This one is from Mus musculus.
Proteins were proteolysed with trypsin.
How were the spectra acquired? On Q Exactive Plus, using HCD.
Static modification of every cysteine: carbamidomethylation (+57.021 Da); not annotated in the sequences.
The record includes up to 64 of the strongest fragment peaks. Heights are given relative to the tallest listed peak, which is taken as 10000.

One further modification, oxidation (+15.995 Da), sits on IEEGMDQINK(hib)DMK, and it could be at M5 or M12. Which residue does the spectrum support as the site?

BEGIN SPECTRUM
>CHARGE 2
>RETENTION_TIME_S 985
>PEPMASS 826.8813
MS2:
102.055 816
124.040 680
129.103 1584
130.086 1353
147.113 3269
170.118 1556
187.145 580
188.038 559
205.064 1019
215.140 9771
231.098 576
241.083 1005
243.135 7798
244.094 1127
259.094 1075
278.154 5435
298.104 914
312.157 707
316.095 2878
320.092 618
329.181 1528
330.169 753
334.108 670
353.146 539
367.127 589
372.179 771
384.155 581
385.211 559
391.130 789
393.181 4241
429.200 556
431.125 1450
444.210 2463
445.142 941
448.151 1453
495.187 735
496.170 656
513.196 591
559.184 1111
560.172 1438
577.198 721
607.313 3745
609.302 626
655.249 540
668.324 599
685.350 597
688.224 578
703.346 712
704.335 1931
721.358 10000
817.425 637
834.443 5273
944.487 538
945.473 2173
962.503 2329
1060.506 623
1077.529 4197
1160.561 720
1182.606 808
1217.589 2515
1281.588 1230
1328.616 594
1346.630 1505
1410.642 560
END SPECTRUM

With the modification at M5, the peptide reads IEEGM(ox)DQINK(hib)DMK. M5 accounts for y2 at 278.154, y5 at 721.358 and y6 at 834.443, which M12 cannot do.

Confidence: highly likely
Assigned peaks: 147.11 is y1, 278.15 is y2, 393.18 is y3, 607.31 is y4, 721.36 is y5, 834.44 is y6, 962.50 is y7, 1077.53 is y8, 1281.59 is y10, 1410.64 is y11, 243.14 is b2, 372.18 is b3, 429.20 is b4, 129.10 is y1-H2O, 130.09 is y1-NH3, 703.35 is y5-H2O, 704.34 is y5-NH3, 944.49 is y7-H2O, 945.47 is y7-NH3, 1060.51 is y8-NH3, 1160.56 is y9-CH4SO, 1217.59 is y10-CH4SO, 1346.63 is y11-CH4SO, 215.14 is a2, 205.06 is int(GM(ox)), 231.10 is int(EE-CO), 241.08 is int(EE-H2O), 244.09 is int(DQ), 259.09 is int(EE), 316.10 is int(EGM(ox)-H2O), 320.09 is int(GM(ox)D), 329.18 is int(NK(hib)), 330.17 is int(K(hib)D), 334.11 is int(EGM(ox)), 391.13 is int(M(ox)DQ), 444.21 is int(NK(hib)D), 448.15 is int(GM(ox)DQ), 102.06 is Imm-E